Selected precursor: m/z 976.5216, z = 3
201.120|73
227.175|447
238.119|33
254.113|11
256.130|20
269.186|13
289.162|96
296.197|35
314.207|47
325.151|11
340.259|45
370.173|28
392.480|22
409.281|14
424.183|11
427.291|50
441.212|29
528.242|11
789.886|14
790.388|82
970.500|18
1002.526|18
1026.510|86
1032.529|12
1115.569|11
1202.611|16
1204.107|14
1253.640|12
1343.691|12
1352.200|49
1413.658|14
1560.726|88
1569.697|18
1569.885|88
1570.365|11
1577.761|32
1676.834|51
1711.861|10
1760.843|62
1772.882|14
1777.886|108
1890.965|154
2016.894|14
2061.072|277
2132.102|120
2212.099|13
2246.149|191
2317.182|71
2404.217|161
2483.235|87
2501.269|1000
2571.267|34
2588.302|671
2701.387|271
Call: ILISPSANAGLLTVFC[Carbamidomethyl]GGLPRPQFENR (prob. 99%)
PTMs: carbamidomethylation on C16; Molecular formula: C131H211N37O37S; Bonds covered: 15 of 26; Neutral mass: 2926.543 Da
Fragment annotation:
- 2501.269: y23
- 2588.302: y24
- 227.175: b2
- 2061.072: y18
- 2701.387: y25
- 2246.149: y20
- 2404.217: y22
- 1890.965: y16
- 2132.102: y19
- 1777.886: y15
- 289.162: y2
- 1560.726: y13-NH3
- 1026.510: y8-NH3
- 790.388: y6
- 2317.182: y21
- 1760.843: y15-NH3
- 1676.834: y14
- 427.291: b4
- 314.207: internal-LIS
- 340.259: b3
- 296.197: internal-LIS-H2O
- 2571.267: y24-NH3
- 238.119: internal-PSA-H2O
- 1577.761: y13
- 441.212: internal-PSANA
- 370.173: internal-PSAN
- 256.130: internal-PSA
- 1002.526: y17++
- 1202.611: y22++
- 1413.658: y12-NH3
- 409.281: b4-H2O
- 1253.640: y11-NH3

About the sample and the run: The sample was prepared from Schistosoma mansoni. Sample conditions: material: esophageal fragment; time: adult, 45 days after mouse infection. Cleaved with trypsin.